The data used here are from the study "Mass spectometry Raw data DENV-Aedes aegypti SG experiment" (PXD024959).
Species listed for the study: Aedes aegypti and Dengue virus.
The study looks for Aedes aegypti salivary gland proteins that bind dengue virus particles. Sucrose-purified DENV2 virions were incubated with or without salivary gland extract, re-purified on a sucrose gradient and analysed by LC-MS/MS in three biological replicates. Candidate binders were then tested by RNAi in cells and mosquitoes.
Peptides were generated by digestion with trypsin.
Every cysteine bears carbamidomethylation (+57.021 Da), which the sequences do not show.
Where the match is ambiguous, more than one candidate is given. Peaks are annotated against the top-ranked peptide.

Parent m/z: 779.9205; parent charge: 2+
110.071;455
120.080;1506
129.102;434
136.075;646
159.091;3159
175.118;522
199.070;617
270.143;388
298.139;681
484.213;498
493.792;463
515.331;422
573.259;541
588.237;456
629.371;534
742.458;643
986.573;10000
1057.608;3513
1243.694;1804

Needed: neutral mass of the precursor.
The neutral mass is 1557.826 Da, from (m/z − 1.00728) × 2.

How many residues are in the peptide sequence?
The peptide is 13 residues long.

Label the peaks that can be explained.
- 175.118: y1 +R
- 515.331: y4 +LLN
- 629.371: y5 +N
- 742.458: y6 +L
- 986.573: y8 +PF
- 493.792: y8²⁺
- 1057.608: y9 +A
- 1243.694: y10 +W
- 573.259: b5
- 199.070: b2-H2O
- 298.139: b3-H2O
- 484.213: b4-H2O
- 120.080: immonium F
- 159.091: immonium W

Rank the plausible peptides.
ESVWAPFLNLLNR (confidence 0.99)

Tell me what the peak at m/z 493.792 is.
The peak at m/z 493.792 is y8²⁺: the last 8 residues (PFLNLLNR), charge 2+.

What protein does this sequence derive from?
ATPase V1 complex subunit H C-terminal domain-containing protein (5568081, A0A6I8TCS5, Aedes aegypti), residues 124 to 136; the same sequence is also encoded elsewhere (other genes: 1).

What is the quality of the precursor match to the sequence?
The expected m/z is 779.9225, making the error -2.5 ppm.